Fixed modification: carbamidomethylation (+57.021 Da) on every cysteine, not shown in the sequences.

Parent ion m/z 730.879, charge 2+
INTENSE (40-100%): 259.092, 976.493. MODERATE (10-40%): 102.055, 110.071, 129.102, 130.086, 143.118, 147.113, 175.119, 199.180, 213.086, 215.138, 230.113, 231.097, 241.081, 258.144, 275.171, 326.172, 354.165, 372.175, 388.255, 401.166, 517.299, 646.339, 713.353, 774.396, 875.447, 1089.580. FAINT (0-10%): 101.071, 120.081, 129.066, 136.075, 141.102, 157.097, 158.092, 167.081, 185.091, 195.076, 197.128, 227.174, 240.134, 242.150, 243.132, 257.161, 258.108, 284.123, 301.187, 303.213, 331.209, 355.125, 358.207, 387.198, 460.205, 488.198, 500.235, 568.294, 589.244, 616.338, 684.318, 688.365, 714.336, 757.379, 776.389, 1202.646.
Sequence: EELLTTQEELQK
ID confidence: firm
Modified residues: none
Elemental formula: C62H105N15O25
Cleavages seen: 10 of 11
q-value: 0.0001
Taxon: Escherichia coli
Neutral mass: 1459.743 Da
Assignments: 147.113 = y1, 275.171 = y2, 388.255 = y3, 517.299 = y4, 646.339 = y5, 774.396 = y6, 875.447 = y7, 976.493 = y8, 1089.580 = y9, 259.092 = b2, 372.175 = b3, 129.102 = y1-18, 130.086 = y1-17, 257.161 = y2-18, 258.144 = y2-17, 757.379 = y6-17, 241.081 = b2-18, 354.165 = b3-18, 568.294 = b5-18, 102.055 = a1, 231.097 = a2, 197.128 = LT-18 internal, 199.180 = LL-28 internal, 215.138 = LT internal, 227.174 = LL internal, 230.113 = TQ internal, 242.150 = LQ internal, 243.132 = EL internal, 258.108 = QE internal, 460.205 = TTQE internal, 488.198 = TQEE internal, 500.235 = QEEL internal, 101.071 = immonium Q

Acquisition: This sample is of Escherichia coli origin. The digesting enzyme was trypsin. Run on Q Exactive, fragmented with HCD.